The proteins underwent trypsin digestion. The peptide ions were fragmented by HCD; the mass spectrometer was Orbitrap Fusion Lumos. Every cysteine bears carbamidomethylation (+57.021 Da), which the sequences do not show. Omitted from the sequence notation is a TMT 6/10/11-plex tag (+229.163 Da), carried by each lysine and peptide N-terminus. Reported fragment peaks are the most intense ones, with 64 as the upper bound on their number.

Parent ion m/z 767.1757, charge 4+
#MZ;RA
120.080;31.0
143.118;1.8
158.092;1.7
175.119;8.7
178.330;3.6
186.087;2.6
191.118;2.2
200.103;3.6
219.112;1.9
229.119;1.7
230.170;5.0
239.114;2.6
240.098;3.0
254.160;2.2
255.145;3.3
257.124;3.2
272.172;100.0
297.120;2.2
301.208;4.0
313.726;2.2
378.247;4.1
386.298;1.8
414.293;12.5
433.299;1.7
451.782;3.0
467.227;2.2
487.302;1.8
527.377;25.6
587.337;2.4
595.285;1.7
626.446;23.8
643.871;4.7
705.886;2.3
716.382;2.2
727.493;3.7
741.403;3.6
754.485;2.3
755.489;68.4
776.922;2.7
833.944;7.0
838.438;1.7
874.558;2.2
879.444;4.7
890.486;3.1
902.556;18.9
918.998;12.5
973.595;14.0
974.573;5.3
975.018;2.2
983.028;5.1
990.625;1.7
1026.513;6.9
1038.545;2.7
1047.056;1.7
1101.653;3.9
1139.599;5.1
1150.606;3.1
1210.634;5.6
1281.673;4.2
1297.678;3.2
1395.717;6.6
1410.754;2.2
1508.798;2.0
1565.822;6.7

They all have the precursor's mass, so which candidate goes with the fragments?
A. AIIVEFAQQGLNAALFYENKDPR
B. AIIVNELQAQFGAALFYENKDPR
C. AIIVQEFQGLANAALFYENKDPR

A, which is AIIVEFAQQGLNAALFYENKDPR.

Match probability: 99%
Annotation:
272.172 → y2
755.489 → b5
120.080 → F immonium
527.377 → b3
626.446 → b4
902.556 → b6
973.595 → b7
414.293 → b2
918.998 → y14++
175.119 → y1
833.944 → y12++
983.028 → y15++
230.170 → intact tag
301.208 → b1
1101.653 → b8
727.493 → a5
200.103 → internal AQ
741.403 → y10++
255.145 → y2-NH3
257.124 → internal QQ
1297.678 → y8
1150.606 → y7
890.486 → y13++
1038.545 → y16-NH3++
776.922 → y11++
186.087 → internal QG
587.337 → internal NKD
705.886 → y9++
1410.754 → y9
874.558 → a6
254.160 → y2-H2O
716.382 → internal ENKD
191.118 → internal FA-CO
219.112 → internal FA
386.298 → a2
229.119 → internal VE
1047.056 → y16++
158.092 → y1-NH3